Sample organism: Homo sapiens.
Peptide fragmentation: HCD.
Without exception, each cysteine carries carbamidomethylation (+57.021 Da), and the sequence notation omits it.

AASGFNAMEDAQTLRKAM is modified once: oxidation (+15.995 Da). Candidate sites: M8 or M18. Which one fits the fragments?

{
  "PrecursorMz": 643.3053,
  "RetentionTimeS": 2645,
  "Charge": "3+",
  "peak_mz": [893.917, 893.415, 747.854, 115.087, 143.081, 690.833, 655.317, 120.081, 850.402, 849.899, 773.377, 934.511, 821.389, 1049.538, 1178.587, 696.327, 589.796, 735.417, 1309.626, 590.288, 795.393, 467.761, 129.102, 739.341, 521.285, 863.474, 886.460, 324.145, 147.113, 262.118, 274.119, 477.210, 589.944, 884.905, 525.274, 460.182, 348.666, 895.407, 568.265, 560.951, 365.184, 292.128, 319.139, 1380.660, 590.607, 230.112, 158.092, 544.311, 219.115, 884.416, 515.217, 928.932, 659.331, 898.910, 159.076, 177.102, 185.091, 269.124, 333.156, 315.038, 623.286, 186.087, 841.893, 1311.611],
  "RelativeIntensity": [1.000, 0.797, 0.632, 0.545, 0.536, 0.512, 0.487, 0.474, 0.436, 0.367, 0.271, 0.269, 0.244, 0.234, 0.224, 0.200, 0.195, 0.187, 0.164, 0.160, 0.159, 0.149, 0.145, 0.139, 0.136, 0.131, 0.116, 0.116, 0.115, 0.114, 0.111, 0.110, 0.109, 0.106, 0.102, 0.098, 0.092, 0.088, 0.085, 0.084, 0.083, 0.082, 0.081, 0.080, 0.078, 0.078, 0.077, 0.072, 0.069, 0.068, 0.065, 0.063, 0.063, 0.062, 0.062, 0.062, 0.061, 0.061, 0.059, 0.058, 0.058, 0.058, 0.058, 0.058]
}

y8 at 934.511, y9 at 1049.538 and y10 at 1178.587 can be explained by M18 but not by M8. Site = M18; peptide = AASGFNAMEDAQTLRKAM[+15.9949].

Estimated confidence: 0.99
Annotation: a2 at 115.09, F immonium at 120.08, b2 at 143.08, NA-CO internal at 158.09, AS internal at 159.08, NA internal at 186.09, b3 at 230.11, FN internal at 262.12, b4-H2O at 269.12, SGF-H2O internal at 274.12, SGF internal at 292.13, GFN internal at 319.14, FNA internal at 333.16, y3 at 365.18, y8²⁺ at 467.76, y4 at 521.29, y9²⁺ at 525.27, y10²⁺ at 589.80, y11²⁺ at 655.32, y12²⁺ at 690.83, y6 at 735.42, y13-NH3²⁺ at 739.34, y13²⁺ at 747.85, y14²⁺ at 821.39, y15²⁺ at 849.90, y15²⁺+i at 850.40, y7 at 863.47, y16-H2O²⁺ at 884.42, y16-NH3²⁺ at 884.91, y16²⁺ at 893.42, y16²⁺+i at 893.92, y17²⁺ at 928.93, y8 at 934.51, y9 at 1049.54, y10 at 1178.59, y11 at 1309.63, y12 at 1380.66